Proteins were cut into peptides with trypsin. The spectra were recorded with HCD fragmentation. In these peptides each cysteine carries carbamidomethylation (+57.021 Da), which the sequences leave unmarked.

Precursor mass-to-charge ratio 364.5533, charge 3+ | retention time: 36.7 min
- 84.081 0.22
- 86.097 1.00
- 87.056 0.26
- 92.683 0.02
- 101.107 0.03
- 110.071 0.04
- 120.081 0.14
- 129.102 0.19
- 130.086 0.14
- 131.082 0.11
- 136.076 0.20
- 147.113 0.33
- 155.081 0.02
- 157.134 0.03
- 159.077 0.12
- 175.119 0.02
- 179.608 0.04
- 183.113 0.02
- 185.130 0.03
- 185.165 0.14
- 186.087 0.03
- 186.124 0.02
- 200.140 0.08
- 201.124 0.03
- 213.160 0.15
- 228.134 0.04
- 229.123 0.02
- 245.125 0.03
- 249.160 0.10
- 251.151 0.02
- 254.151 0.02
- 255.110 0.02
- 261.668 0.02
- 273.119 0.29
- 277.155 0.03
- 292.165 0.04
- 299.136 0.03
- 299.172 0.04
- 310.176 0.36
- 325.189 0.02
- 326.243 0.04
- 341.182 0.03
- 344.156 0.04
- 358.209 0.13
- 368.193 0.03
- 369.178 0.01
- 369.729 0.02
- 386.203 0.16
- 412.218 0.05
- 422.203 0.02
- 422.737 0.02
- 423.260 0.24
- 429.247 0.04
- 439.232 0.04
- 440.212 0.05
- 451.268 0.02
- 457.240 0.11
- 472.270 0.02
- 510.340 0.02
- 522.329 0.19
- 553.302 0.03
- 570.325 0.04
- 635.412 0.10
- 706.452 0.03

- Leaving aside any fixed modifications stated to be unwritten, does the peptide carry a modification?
  No, none.

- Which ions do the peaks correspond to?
  147.113 -> y1 | 310.176 -> y2 | 423.260 -> y3 | 522.329 -> y4 | 261.668 -> y4^2 | 635.412 -> y5 | 706.452 -> y6 | 159.077 -> b2 | 273.119 -> b3 | 386.203 -> b4 | 457.240 -> b5 | 570.325 -> b6 | 129.102 -> y1-18 | 130.086 -> y1-17 | 292.165 -> y2-18 | 255.110 -> b3-18 | 368.193 -> b4-18 | 369.178 -> b4-17 | 439.232 -> b5-18 | 440.212 -> b5-17 | 553.302 -> b6-17 | 131.082 -> a2 | 245.125 -> a3 | 358.209 -> a4 | 429.247 -> a5 | 157.134 -> int IA-28 | 185.130 -> int IA | 185.165 -> int LV-28 | 186.087 -> int AN | 200.140 -> int NI-28 | 213.160 -> int LV | 228.134 -> int NI | 249.160 -> int LY-28 | 277.155 -> int LY | 299.172 -> int ANI | 326.243 -> int LVL | 84.081 -> K-17 immonium | 86.097 -> L/I immonium | 87.056 -> N immonium | 101.107 -> K immonium | 136.076 -> Y immonium

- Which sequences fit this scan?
  SANIALVLYK (prob. 99%)

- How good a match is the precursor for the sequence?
  The computed m/z is 364.5535; the error is therefore -0.5 ppm.

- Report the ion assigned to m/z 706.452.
  The ion observed at m/z 706.452 is y6. It represents the last 6 residues (ALVLYK), charge 1+.

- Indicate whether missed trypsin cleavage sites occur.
  The peptide contains none.

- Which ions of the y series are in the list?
  y1, y2, y3, y4, y5 and y6.